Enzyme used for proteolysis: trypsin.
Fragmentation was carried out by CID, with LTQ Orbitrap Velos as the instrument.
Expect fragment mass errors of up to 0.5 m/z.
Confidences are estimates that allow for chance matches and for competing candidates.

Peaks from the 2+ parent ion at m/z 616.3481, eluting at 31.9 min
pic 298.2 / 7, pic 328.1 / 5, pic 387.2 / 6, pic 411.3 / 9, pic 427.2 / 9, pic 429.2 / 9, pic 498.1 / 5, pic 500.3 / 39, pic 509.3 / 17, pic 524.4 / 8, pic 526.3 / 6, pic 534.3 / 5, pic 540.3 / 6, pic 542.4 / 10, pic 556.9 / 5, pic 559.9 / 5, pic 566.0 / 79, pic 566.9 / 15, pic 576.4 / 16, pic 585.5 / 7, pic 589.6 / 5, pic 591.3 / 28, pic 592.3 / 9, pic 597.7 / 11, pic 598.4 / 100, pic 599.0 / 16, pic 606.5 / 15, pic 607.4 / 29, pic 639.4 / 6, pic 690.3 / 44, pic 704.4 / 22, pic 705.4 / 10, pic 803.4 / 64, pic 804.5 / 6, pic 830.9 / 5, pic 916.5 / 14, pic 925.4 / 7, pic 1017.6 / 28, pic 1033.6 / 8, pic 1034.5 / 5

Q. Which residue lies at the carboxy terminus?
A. Lysine, symbol K.

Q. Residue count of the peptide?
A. The peptide has 12 residues.

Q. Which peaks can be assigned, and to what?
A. 576.4 is y6, 690.3 is y7, 803.4 is y8, 916.5 is y9, 1017.6 is y10, 509.3 is y10^2, 559.9 is y11^2, 429.2 is b4, 542.4 is b5, 500.3 is y10-H2O^2, 298.2 is b3-H2O, 411.3 is b4-H2O, 524.4 is b5-H2O, 639.4 is b6-NH3, 607.4 is prec-H2O^2, 804.5 is y8 isotope

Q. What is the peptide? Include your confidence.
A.
1) LTTIINPASSSK	99%